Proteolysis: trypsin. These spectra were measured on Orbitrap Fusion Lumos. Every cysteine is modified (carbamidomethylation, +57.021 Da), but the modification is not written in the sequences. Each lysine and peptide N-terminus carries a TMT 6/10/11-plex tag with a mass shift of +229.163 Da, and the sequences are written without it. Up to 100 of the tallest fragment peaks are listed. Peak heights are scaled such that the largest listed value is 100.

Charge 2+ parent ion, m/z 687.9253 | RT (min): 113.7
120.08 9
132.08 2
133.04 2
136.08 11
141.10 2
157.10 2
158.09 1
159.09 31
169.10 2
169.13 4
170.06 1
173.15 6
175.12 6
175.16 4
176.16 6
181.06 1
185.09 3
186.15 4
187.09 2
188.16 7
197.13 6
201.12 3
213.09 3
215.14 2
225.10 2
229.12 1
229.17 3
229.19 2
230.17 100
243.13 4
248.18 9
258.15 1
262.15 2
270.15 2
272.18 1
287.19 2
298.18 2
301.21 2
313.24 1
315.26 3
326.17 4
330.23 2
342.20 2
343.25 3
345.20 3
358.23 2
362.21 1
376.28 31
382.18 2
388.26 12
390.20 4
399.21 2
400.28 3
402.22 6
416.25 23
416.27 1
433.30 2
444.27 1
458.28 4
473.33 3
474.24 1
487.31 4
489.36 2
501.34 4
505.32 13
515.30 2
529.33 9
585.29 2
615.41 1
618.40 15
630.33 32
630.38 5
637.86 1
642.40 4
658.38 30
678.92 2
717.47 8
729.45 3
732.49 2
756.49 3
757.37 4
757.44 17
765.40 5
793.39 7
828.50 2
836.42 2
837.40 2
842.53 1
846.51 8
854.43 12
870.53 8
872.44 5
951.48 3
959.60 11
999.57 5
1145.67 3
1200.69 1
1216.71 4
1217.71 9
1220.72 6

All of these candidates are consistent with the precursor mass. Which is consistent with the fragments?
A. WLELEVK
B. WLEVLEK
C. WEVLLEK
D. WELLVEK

Answer: B

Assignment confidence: 99%
Peak identities: imm W = 159.09; whole tag = 230.17; internal LEV = 342.20; y1 = 376.28; a1 = 388.26; b1 = 416.25; y2-H2O = 487.31; a2 = 501.34; y2 = 505.32; b2 = 529.33; y3 = 618.40; a3 = 630.38; b3 = 658.38; precursor-H2O++ = 678.92; y4 = 717.47; a4 = 729.45; b4 = 757.44; y5-H2O = 828.50; a5 = 842.53; y5 = 846.51; b5 = 870.53; y6 = 959.60; b6 = 999.57